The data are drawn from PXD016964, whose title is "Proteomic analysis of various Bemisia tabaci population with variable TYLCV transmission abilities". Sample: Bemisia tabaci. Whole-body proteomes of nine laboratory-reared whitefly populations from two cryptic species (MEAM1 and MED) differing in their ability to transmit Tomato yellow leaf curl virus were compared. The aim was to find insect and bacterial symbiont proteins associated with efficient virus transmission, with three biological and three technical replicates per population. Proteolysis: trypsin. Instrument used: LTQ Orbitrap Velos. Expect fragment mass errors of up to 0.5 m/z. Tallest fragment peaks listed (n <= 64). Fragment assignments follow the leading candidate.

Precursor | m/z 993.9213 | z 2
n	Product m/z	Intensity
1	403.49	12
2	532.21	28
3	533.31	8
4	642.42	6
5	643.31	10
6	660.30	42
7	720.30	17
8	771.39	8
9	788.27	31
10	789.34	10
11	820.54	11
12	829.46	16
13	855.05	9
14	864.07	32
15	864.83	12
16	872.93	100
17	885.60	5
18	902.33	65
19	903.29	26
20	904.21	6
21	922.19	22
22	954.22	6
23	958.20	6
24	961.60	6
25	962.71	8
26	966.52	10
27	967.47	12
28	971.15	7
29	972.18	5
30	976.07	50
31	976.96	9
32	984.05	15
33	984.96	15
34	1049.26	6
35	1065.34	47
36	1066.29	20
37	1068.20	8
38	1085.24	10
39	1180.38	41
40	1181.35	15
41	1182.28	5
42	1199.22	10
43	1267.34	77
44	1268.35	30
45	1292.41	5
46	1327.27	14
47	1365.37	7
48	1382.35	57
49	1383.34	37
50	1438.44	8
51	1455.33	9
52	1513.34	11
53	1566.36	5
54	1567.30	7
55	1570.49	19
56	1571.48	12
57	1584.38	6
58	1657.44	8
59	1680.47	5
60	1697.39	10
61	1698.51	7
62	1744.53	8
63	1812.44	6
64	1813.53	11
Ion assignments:
532.21	y4
643.31	y5-NH3
660.30	y5
720.30	b7
788.27	y6
789.34	y6 isotope
829.46	y14++
872.93	y15++
902.33	y7
903.29	y7 isotope
922.19	b9
1065.34	y8
1066.29	y8 isotope
1068.20	b10-NH3
1085.24	b10
1180.38	y9
1199.22	b11
1267.34	y10
1268.35	y10 isotope
1327.27	b12
1365.37	y11-NH3
1382.35	y11
1383.34	y11 isotope
1438.44	b13-NH3
1455.33	b13
1513.34	y12
1566.36	b14-H2O
1567.30	b14-NH3
1570.49	y13
1571.48	y13 isotope
1584.38	b14
1657.44	y14
1680.47	b15-NH3
1697.39	b15
1698.51	b15 isotope
1744.53	y15
1812.44	b16
Best match: IESSGMDSDYNQQEIDR
Estimated confidence: firm
Modifications: none
Share of listed intensity explained: 74%
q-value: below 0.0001
Taxon: Bemisia tabaci
Precursor neutral mass: 1985.828 Da
Order not fixed by the main ion series: I1-E2